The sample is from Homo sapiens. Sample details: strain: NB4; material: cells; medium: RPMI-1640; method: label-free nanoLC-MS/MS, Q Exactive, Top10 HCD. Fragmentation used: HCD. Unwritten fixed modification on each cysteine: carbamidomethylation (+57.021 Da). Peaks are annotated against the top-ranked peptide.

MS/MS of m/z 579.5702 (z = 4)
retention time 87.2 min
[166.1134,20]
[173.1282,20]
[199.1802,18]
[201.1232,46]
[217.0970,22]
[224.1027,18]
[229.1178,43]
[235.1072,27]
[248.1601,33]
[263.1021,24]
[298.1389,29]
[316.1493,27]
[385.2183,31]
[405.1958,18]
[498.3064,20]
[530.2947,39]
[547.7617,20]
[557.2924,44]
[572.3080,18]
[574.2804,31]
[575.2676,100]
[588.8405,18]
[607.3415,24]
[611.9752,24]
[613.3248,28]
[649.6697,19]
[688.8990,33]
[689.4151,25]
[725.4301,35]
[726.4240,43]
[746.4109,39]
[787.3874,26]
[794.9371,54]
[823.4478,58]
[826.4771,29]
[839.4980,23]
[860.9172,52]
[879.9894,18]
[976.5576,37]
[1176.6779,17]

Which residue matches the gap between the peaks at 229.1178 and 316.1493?
The gap is 87.0315, which matches serine (S), residue mass 87.0320.

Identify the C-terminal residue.
Lysine, i.e. K.

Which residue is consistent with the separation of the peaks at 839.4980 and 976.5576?
The step is 137.0596; histidine (H) has residue mass 137.0589 and matches it.

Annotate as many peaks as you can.
201.1232 -> a2, 229.1178 -> b2, 248.1601 -> y2, 298.1389 -> b3-H2O, 316.1493 -> b3, 530.2947 -> y14+++, 557.2924 -> b5, 588.8405 -> y10++, 613.3248 -> y5, 688.8990 -> y12++, 746.4109 -> y13++, 794.9371 -> y14++, 823.4478 -> y15++, 839.4980 -> y7, 879.9894 -> y16++, 976.5576 -> y8, 1176.6779 -> y10

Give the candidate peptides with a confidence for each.
LDSLQLGPDSLTVHLIHEVTK
Est. probability: 99%

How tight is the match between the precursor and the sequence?
Theory gives m/z 579.5706; the error is then -0.7 ppm.

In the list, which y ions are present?
y2, y5, y7, y8, y10, y12, y13, y14, y15 and y16.